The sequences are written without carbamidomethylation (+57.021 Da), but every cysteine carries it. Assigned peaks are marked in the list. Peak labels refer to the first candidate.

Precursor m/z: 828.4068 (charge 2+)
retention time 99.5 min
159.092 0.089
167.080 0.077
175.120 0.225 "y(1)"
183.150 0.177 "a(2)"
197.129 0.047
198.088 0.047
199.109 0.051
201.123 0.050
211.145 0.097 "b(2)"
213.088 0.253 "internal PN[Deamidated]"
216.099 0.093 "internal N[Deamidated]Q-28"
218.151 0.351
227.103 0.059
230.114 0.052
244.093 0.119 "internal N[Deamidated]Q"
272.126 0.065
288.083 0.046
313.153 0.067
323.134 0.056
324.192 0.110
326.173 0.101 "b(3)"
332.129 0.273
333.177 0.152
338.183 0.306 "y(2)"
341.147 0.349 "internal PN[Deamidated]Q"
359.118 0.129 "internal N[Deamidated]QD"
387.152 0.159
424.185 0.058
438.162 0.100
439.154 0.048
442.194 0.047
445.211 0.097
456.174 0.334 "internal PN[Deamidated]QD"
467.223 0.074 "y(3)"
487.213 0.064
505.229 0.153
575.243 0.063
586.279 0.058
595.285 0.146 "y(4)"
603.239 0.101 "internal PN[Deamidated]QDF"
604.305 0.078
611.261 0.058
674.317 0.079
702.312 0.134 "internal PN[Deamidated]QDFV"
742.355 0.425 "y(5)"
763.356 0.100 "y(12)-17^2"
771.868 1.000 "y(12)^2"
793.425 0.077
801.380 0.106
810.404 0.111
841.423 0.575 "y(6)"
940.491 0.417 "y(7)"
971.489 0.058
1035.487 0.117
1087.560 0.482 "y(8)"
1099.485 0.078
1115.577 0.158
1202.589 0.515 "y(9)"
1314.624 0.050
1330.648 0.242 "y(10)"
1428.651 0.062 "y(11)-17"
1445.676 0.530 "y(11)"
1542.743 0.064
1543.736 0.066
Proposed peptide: IPN[Deamidated]QDFVVFQEYR, probability 99%
Mods: deamidation on N3 | Elemental formula: C77H110N18O23 | Error: -0.0 ppm | Explained intensity: 66% | Bond coverage: 12 of 12 | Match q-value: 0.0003 | Protein match: Transferrin (692564, O97158) | Protein positions: 85-97 | Protein's organism: Bombyx mori | Observed mass: 1654.799 Da | Stretches of unproven order: none

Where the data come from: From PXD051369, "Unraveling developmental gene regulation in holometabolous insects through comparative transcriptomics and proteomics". Material from Bombyx mori was analysed. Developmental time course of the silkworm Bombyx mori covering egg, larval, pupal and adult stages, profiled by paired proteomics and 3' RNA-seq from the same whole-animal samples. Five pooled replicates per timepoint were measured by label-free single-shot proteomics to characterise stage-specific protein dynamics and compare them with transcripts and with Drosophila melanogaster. Sample details: material: whole animal; time: pupa, day 3 post-pupation; stage: pupa. For digestion, trypsin was used. Acquisition: HCD on Orbitrap Exploris 480.